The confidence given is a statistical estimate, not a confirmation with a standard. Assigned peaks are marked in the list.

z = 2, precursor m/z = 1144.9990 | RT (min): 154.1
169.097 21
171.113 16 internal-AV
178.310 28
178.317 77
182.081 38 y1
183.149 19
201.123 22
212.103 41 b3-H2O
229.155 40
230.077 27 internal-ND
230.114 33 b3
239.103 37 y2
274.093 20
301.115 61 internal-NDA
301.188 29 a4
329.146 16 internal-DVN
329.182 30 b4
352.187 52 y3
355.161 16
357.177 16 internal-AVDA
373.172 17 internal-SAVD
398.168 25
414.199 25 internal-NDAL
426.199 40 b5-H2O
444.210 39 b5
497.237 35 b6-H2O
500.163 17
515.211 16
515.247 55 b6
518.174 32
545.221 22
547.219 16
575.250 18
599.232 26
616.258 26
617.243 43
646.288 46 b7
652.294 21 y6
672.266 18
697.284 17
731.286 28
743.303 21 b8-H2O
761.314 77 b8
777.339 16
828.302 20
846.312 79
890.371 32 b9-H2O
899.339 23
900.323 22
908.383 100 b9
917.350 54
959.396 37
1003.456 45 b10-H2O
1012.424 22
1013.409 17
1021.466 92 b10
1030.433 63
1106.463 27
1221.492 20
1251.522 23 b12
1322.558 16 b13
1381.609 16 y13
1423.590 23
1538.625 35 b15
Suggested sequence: ASAVDAMDFIN(+0.98)DATDVNDALGY
Confidence: 0.95
Chemical formula: C97H145N23O39S | Theoretical neutral mass: 2287.9791 Da | Precursor mass error: +1.9 ppm | Intensity explained: 54% | Bond coverage: 15 of 21 | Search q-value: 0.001 | Species: Homo sapiens | Observed mass: 2287.983 Da | Order not shown by the fragments: A1-A3, N11-D12, T14-D15, N17-A19

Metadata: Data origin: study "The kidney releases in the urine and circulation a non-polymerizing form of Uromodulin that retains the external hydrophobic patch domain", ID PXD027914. Taxonomy: Homo sapiens. Proteolytic enzyme: chymotrypsin. Dissociation method: HCD.